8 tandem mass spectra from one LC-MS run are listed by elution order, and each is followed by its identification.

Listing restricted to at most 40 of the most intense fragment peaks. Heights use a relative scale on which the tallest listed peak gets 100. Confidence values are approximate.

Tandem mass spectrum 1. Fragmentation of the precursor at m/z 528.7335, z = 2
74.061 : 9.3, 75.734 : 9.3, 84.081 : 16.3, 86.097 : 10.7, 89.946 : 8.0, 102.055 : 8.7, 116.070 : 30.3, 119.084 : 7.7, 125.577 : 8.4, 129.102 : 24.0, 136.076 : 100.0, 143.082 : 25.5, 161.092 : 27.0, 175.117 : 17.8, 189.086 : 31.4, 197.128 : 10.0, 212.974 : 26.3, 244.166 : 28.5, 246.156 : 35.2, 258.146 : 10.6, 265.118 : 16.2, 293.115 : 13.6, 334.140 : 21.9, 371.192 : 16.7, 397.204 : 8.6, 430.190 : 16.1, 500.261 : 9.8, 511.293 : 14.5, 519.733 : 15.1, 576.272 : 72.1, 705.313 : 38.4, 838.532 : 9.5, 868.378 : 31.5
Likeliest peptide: STYESQDAR
Estimated probability: 99%
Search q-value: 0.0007 | Protein: Small ribosomal subunit protein mS39 (PTCD3, Q2KI62) | Measured neutral mass: 1055.452 Da | Residues the ladder does not order: S1-T2, S5-D7
Fragment matches:
175.117,y1
246.156,y2
576.272,y5
705.313,y6
868.378,y7
189.086,b2
334.140,b3-H2O
161.092,a2
265.118,int. TY
293.115,int. YE
74.061,immonium T
102.055,immonium E
136.076,immonium Y

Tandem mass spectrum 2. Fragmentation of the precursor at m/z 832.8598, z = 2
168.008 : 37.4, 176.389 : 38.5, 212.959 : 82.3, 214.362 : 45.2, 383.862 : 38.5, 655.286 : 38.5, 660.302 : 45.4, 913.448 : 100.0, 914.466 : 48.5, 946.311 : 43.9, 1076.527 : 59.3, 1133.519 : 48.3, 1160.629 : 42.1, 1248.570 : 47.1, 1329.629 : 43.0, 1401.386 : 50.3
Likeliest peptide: DTEADGYSDTHNALR
Estimated probability: 90%
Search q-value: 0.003 | Protein: Nucleoporin 210 (NUP210, F1MPW7) | Measured neutral mass: 1663.705 Da | Residues the ladder does not order: D1-E3, S8-R15
Fragment matches:
913.448,y8
1076.527,y9
1133.519,y10
1248.570,y11
660.302,y12++

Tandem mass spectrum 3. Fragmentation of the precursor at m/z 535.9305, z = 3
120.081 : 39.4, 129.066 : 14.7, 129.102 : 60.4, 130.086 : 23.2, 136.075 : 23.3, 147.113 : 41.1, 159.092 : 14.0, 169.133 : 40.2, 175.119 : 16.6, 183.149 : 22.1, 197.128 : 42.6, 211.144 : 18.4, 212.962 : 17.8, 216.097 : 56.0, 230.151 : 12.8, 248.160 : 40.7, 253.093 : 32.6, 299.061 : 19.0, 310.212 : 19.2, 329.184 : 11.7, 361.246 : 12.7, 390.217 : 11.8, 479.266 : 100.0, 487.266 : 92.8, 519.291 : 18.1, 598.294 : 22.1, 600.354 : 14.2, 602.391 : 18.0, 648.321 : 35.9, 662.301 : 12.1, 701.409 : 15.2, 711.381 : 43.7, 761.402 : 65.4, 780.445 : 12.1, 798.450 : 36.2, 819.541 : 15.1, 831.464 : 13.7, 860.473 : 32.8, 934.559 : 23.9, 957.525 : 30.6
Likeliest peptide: TNLAM(ox)M(ox)NPTLPGWK
Estimated probability: 99%
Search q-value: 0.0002 | Protein: Phosphoenolpyruvate carboxykinase, cytosolic [GTP] (PCK1, Q8HYZ4) | Measured neutral mass: 1604.770 Da | Residues the ladder does not order: T1-N2, A4-N7, G12-W13
Fragment matches:
147.113,y1
390.217,y3
487.266,y4
600.354,y5
701.409,y6
798.450,y7
216.097,b2
329.184,b3
129.102,y1-H2O
130.086,y1-NH3
780.445,y7-H2O
159.092,immonium W

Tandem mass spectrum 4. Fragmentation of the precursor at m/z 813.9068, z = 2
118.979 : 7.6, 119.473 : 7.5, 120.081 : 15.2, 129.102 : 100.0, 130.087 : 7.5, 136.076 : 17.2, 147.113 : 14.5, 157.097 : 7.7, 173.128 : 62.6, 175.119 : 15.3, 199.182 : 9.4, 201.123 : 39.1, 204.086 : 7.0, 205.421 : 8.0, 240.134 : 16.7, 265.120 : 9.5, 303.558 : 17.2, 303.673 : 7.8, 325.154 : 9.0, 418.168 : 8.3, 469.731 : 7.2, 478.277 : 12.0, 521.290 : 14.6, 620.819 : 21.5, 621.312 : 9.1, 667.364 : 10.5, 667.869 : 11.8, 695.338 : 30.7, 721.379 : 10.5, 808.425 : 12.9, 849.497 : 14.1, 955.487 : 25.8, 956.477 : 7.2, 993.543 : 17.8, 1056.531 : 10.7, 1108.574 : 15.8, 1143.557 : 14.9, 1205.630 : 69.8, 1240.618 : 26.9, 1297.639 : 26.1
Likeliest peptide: SLEGPSTFLC(pam)SSSLK
Estimated probability: 99%
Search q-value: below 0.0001 | Protein: Complement component C7 (C7, Q29RQ1) | Measured neutral mass: 1625.799 Da | Residues the ladder does not order: S1-L2, S11-L14
Fragment matches:
147.113,y1
521.290,y5
695.338,y6
808.425,y7
955.487,y8
1056.531,y9
1143.557,y10
1240.618,y11
620.819,y11++
1297.639,y12
201.123,b2
129.102,y1-H2O
130.087,y1-NH3
469.731,y8-NH3++
173.128,a2
120.081,immonium F

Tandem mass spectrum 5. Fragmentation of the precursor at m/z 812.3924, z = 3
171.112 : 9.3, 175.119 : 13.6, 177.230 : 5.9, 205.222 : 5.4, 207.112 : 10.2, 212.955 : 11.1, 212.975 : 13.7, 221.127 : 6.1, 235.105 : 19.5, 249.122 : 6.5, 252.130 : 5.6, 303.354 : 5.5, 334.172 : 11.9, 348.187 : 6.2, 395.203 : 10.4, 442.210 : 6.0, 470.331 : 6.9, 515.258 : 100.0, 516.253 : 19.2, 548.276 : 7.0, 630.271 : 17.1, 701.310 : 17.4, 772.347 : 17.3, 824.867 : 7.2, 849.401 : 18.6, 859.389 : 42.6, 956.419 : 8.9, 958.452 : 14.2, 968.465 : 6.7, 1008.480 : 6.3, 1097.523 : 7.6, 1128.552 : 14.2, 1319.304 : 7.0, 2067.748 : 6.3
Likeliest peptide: SFVASNDESVATVGLVSAADPGGER
Estimated probability: 90%
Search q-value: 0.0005 | Protein: Plexin-B2 (PLXNB2, G3X755) | Measured neutral mass: 2434.155 Da | Residues the ladder does not order: S1-F2, A4-V13, G14-L15, P21-E24
Fragment matches:
175.119,y1
515.258,y5
630.271,y6
701.310,y7
772.347,y8
859.389,y9
958.452,y10
1128.552,y12
235.105,b2
334.172,b3
249.122,y5-H2O++
849.401,y18-NH3++
207.112,a2
171.112,int. VA

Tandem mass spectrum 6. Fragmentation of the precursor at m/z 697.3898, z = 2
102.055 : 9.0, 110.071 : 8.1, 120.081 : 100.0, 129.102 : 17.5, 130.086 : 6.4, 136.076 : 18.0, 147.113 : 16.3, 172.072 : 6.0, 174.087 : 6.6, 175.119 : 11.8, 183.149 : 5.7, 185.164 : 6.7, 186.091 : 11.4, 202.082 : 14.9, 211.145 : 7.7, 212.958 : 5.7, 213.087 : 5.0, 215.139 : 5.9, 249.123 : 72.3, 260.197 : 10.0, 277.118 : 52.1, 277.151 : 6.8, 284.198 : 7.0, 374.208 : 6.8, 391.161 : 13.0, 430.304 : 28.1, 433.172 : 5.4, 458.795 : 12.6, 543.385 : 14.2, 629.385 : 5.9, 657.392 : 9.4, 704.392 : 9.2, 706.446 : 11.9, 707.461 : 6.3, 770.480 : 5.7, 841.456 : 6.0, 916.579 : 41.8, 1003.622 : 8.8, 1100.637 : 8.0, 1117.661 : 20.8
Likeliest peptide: FENSPLYIGLIK
Estimated probability: 99%
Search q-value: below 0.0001 | Protein: Solute carrier organic anion transporter family member (SLCO1A2, A0ABI0NKX7) | Measured neutral mass: 1392.765 Da | Residues the ladder does not order: F1-E2, P5-L6, G9-L10
Fragment matches:
147.113,y1
260.197,y2
430.304,y4
543.385,y5
706.446,y6
916.579,y8
458.795,y8++
1003.622,y9
1117.661,y10
277.118,b2
391.161,b3
129.102,y1-H2O
130.086,y1-NH3
1100.637,y10-NH3
249.123,a2
174.087,int. NS-CO
183.149,int. PL-CO
202.082,int. NS
211.145,int. PL
284.198,int. IGL
374.208,int. PLY
657.392,int. PLYIGL
102.055,immonium E
120.081,immonium F
136.076,immonium Y

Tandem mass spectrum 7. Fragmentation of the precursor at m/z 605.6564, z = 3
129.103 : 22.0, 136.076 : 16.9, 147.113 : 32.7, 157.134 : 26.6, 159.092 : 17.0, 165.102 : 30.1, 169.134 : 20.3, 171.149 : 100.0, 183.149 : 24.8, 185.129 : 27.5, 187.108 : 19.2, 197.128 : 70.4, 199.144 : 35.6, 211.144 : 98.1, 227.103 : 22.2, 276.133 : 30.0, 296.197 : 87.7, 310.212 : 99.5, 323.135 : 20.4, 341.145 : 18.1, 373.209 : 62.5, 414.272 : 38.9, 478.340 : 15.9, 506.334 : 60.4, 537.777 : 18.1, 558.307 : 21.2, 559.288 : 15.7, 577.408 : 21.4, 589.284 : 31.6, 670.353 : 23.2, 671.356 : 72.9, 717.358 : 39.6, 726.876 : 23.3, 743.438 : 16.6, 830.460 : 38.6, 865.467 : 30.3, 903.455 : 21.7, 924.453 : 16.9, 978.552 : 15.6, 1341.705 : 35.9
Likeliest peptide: SEGALELADVSSELPGLK
Estimated probability: 90%
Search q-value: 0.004 | Protein: tRNA (cytosine(34)-C(5))-methyltransferase (NSUN2, A0AAA9SZ98) | Measured neutral mass: 1813.947 Da | Residues the ladder does not order: S1-L7, A8-V10, S12-L14, P15-L17
Fragment matches:
147.113,y1
414.272,y4
743.438,y7
830.460,y8
558.307,y11++
129.103,y1-H2O
670.353,y13-H2O++
Another precursor seems to contribute: LAEWVAIQSVSAWPEK (3+), giving b2 185.129, y3 373.209, y4 559.288, y6 717.358, y8 903.455

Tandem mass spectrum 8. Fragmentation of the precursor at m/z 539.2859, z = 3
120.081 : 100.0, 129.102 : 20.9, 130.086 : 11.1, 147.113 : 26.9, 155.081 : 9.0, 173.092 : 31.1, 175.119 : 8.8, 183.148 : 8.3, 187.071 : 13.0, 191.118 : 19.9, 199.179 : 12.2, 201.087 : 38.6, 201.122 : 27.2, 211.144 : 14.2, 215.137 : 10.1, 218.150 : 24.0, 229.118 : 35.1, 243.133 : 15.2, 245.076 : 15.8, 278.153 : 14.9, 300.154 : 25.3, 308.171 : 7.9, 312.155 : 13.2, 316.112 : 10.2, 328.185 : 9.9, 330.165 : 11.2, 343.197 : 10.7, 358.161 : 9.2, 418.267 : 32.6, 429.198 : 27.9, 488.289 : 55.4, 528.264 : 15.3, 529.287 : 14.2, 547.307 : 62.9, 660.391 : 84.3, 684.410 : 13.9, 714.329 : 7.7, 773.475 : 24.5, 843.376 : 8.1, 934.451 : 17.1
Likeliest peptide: AEVEVADELLESLAK
Estimated probability: 99%
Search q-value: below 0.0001 | Protein: Golgi to ER traffic protein 4 homolog (GET4, Q0P5I8) | Measured neutral mass: 1614.836 Da | Residues the ladder does not order: A1-E2, A6-D7, S12-L13
Fragment matches:
147.113,y1
218.150,y2
418.267,y4
547.307,y5
660.391,y6
773.475,y7
201.087,b2
300.154,b3
429.198,b4
528.264,b5
714.329,b7
843.376,b8
129.102,y1-H2O
130.086,y1-NH3
201.122,y2-NH3
173.092,a2
187.071,int. AD
215.137,int. EL-CO
229.118,int. EV
243.133,int. EL
245.076,int. DE
312.155,int. LES-H2O
316.112,int. ADE
328.185,int. VEV
330.165,int. LES
358.161,int. EVE

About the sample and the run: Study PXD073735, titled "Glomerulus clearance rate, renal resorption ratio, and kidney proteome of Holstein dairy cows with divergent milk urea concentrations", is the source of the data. Material from Bos taurus was analysed. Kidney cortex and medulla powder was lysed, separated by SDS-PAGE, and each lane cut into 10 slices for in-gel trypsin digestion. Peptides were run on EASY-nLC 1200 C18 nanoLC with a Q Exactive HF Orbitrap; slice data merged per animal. Proteolysis was carried out with trypsin. Instrument for these spectra: Q Exactive HF.